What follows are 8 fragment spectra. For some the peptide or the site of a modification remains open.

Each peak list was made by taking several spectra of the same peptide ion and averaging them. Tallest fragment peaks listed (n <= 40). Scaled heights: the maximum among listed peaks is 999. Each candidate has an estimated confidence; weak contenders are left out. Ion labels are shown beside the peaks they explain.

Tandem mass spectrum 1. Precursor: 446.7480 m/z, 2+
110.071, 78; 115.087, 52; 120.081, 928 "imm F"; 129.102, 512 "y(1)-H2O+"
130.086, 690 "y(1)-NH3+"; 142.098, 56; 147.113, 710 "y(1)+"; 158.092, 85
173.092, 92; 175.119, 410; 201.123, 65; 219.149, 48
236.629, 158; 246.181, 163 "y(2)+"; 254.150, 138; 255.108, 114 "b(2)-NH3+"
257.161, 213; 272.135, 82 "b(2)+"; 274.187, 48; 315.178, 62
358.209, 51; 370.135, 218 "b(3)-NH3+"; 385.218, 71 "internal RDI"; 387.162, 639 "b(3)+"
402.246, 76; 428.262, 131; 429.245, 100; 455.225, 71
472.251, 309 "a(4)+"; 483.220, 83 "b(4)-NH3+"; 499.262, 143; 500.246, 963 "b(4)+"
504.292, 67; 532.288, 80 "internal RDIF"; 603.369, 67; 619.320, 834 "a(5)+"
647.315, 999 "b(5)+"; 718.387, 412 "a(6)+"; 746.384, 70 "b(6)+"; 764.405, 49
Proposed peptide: DRDIFVK
Posterior probability: 99%

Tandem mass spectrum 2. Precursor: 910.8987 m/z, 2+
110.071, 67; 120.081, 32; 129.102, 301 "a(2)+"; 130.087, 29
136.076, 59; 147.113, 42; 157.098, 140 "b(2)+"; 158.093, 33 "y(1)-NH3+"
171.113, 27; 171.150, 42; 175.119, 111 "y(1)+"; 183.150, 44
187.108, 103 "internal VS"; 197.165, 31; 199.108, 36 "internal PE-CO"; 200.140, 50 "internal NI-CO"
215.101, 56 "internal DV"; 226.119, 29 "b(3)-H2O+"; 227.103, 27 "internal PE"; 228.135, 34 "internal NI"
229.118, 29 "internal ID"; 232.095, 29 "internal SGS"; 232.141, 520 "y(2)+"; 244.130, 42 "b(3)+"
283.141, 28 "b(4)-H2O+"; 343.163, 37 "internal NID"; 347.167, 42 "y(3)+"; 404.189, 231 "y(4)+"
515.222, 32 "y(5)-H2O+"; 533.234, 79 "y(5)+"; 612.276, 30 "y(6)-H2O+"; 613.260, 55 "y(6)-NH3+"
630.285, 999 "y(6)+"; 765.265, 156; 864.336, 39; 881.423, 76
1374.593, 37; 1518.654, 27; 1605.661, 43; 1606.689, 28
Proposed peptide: GVSGSC[Carbamidomethyl]NIDVVCPEGDGR
Posterior probability: 90%

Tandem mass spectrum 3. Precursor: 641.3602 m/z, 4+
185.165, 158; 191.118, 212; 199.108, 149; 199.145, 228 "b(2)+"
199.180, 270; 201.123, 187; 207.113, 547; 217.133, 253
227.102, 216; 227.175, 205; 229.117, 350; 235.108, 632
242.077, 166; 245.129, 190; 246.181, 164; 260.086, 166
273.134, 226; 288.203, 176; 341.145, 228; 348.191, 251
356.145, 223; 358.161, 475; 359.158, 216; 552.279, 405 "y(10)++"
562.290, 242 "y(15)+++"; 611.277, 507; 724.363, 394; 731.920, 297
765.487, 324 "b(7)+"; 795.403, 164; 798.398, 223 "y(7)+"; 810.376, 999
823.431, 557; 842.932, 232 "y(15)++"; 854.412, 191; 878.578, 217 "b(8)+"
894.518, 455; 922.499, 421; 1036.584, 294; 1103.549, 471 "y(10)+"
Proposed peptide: VVLKDPLLPEELLPAHWAGHTAR
Posterior probability: 60%

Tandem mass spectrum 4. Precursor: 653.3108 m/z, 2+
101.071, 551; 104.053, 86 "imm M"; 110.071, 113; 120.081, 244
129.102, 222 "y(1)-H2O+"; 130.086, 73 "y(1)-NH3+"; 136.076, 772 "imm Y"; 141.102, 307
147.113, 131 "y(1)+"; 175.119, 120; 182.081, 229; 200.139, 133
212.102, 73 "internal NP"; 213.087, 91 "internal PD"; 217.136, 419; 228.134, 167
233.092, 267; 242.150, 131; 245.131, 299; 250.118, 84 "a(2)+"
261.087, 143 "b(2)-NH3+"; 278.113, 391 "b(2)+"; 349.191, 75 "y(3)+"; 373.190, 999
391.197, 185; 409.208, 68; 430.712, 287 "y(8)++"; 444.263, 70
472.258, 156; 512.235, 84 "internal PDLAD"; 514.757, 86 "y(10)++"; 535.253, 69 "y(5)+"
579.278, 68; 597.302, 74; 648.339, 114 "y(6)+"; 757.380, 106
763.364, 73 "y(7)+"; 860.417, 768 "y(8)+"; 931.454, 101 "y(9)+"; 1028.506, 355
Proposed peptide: YNPAPDLADAMK
Posterior probability: 99%

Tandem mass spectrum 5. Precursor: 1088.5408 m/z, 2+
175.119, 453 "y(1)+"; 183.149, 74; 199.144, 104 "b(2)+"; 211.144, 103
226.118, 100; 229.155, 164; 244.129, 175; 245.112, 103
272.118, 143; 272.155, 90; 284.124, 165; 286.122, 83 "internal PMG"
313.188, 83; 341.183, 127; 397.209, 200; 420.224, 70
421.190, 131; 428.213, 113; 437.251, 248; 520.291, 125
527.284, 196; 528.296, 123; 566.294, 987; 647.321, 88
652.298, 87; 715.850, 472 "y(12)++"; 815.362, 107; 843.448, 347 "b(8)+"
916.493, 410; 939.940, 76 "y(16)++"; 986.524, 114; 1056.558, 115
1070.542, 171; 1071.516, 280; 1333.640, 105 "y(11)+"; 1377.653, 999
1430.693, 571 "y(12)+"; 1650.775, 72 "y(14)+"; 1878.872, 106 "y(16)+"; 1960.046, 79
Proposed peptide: VVVPMGYPPNNEAYIEEVR
Posterior probability: 90%

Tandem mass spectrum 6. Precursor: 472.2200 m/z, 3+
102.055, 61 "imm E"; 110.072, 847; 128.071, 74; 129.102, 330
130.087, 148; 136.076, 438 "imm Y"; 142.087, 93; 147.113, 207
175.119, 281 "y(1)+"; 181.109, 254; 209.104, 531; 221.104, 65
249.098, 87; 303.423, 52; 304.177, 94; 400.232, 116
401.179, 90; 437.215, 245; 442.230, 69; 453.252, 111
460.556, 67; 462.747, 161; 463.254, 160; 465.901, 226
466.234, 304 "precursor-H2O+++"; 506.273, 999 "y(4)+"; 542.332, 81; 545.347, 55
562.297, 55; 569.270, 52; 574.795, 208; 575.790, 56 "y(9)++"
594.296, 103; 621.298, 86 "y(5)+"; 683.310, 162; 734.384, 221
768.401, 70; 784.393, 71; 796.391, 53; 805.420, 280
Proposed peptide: YTRPEM[Oxidation]DM[Oxidation]AIR
Posterior probability: 90%

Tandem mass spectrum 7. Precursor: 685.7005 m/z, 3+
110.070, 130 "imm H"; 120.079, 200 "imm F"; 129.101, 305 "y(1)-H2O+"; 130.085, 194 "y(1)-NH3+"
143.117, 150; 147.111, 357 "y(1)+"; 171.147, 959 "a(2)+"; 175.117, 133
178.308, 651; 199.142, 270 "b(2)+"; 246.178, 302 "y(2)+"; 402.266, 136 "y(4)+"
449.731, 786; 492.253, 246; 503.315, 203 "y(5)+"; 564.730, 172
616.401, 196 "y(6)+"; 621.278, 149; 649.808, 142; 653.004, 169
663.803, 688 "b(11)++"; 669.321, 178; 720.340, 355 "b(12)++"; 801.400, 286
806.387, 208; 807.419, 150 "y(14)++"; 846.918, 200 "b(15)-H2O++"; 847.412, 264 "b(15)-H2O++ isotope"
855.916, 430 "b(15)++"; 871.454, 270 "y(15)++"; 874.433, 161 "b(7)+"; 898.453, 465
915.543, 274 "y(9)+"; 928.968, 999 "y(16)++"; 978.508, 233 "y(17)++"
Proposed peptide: VVDQFREHEGEIITGVVK
Posterior probability: 99%

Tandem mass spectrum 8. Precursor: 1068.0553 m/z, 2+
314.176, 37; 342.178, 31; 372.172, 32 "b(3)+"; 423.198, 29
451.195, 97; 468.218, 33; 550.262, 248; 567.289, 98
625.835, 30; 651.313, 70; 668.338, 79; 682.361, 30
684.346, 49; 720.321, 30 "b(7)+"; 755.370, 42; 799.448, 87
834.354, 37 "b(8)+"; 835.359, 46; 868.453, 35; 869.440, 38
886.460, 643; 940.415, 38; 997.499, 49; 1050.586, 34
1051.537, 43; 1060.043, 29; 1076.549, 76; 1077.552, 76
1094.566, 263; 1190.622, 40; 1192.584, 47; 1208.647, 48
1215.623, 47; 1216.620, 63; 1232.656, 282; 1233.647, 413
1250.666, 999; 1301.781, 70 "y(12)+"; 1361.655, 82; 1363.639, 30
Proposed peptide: YAHAGGYNPPIVVIHGN[Deamidated]QVK
Posterior probability: 40%
Lower-ranked matches: YAHAGGYN[Deamidated]PPIVVIHGNQVK (prob. 15%); YAHAGGYNPPIVVIHGNQ[Deamidated]VK (prob. 5%)
Too few site-determining ions to place the modification firmly.

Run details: Sample origin: Escherichia coli. Fragmentation mode: HCD.